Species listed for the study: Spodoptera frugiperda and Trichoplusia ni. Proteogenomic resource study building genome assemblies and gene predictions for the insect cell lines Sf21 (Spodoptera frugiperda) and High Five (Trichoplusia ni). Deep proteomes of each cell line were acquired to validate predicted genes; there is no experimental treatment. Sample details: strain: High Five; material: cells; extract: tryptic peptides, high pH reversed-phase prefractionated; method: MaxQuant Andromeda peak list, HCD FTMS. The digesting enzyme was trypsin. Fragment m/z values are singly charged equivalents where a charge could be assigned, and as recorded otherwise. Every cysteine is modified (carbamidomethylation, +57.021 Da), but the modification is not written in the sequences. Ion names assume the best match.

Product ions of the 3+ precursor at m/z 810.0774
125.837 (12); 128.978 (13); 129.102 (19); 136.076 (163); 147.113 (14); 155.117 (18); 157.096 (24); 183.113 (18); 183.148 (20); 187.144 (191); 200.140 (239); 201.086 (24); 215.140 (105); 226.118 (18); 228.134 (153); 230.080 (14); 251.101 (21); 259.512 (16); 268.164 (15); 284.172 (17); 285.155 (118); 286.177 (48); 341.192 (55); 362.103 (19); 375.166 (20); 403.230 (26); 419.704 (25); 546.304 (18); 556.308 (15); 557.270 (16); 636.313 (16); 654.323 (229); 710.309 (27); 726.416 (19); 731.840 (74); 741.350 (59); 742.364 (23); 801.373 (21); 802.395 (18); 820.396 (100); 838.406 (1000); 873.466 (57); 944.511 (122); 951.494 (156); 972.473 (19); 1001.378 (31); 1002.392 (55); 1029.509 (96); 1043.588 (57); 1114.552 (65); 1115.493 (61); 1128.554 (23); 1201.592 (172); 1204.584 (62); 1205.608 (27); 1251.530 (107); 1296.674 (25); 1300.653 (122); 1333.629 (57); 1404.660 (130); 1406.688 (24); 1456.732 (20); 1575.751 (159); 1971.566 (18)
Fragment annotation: 147.113 = y1 +K, 284.172 = y2 +H, 341.192 = y3 +G, 557.270 = y5 +SE, 654.323 = y6 +P, 741.350 = y7 +S, 838.406 = y8 +P, 419.704 = y8 2+, 951.494 = y9 +L, 1114.552 = y10 +Y, 1201.592 = y11 +S, 1300.653 = y12 +V, 1456.732 = y14 +GV, 228.134 = b2 +NI, 285.155 = b3 +G, 726.416 = b7, 972.473 = b9 +MD, 1029.509 = b10 +G, 1128.554 = b11 +V, 129.102 = y1-H2O, 636.313 = y6-H2O, 820.396 = y8-H2O, 1296.674 = b13-H2O, 200.140 = a2, 157.096 = GV internal, 187.144 = TL-CO internal, 215.140 = TL internal, 251.101 = SY internal, 268.164 = VVS-H2O internal, 286.177 = VVS internal, 136.076 = imm. Y
Hits:
1) NIGVQTLMDGVVSYLPSPSEGHK: 0.99
Modified residues: none
Chemical formula: C106H170N28O35S
Monoisotopic mass: 2427.2104 Da
Mass error: -0.0 ppm
Cleavages seen: 16 of 22
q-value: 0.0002